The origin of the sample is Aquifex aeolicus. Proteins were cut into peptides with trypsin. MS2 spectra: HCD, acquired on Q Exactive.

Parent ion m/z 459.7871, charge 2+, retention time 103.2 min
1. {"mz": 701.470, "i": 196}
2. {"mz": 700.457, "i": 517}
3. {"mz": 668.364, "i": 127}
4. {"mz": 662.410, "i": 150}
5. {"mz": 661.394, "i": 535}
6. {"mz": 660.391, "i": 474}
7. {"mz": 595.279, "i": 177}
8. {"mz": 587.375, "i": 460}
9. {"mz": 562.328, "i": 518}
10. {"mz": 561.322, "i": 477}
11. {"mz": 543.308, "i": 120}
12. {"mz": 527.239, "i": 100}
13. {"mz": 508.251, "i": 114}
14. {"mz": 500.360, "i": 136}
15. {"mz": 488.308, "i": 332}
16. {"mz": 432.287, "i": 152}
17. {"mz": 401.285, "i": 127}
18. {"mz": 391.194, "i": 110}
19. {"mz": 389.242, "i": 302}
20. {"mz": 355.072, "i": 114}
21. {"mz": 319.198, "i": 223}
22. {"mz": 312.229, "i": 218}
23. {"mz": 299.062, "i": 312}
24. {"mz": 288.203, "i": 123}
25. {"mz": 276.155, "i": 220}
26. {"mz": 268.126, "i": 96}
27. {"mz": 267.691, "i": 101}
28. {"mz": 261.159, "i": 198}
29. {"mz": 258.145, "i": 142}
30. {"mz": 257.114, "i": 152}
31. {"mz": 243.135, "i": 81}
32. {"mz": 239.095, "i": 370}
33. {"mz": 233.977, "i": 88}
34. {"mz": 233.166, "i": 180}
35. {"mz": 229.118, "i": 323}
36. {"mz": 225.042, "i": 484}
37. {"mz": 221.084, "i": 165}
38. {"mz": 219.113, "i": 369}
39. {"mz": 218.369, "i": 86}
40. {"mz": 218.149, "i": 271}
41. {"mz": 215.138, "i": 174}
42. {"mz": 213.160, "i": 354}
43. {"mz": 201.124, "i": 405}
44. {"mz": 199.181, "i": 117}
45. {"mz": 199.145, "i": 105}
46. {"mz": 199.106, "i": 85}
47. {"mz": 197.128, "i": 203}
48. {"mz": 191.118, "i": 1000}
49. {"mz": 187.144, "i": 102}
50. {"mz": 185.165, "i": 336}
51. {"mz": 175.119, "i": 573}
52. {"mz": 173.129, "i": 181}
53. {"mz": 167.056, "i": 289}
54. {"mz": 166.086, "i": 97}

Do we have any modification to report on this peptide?
None.

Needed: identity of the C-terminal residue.
Lysine [K].

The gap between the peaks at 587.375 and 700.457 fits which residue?
Subtraction gives 113.082, which matches the residue mass of leucine or isoleucine (L/I) (113.084).

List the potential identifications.
AFLVVLEK
Confidence: 0.99
Next best: none close

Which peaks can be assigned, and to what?
276.16 [y2] | 389.24 [y3] | 488.31 [y4] | 587.38 [y5] | 700.46 [y6] | 219.11 [b2] | 258.15 [y2-H2O] | 191.12 [a2] | 312.23 [int. LVV]

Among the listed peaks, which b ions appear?
b2.

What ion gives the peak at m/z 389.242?
m/z 389.242 = y3; the last 3 residues (LEK), charge 1+.